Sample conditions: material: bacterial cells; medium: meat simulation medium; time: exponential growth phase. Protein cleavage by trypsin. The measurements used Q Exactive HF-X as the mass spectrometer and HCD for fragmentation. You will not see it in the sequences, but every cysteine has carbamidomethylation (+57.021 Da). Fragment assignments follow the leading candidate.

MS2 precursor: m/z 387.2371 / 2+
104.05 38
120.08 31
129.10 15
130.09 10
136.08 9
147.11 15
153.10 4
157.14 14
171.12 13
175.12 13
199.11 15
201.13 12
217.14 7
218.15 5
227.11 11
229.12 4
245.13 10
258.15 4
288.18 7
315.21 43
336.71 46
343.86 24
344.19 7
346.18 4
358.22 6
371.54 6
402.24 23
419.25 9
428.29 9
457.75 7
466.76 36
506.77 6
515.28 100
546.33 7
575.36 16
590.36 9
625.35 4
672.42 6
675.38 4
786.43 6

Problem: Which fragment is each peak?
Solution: y1 = 147.11; y2 = 218.15; y3 = 315.21; y4 = 428.29; y5 = 575.36; y6 = 672.42; y6(2+) = 336.71; b2 = 199.11; b3 = 346.18; y1-H2O = 129.10; y1-NH3 = 130.09; y2-NH3 = 201.13; a2 = 171.12; PFI internal = 358.22; imm F = 120.08

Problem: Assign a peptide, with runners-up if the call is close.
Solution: TPFIPAK, 99%

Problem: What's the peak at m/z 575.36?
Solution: Identity of m/z 575.36: y5 - the last 5 residues (FIPAK), charge 1+.

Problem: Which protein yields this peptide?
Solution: Ferredoxin--NADP reductase (RAK27_00045, A0AAW9JNY8, Carnobacterium maltaromaticum), residues 208 to 214.

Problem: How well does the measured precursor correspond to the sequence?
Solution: Theory gives m/z 387.2314; the error is then +14.6 ppm.

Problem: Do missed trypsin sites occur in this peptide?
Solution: Missed sites: 0.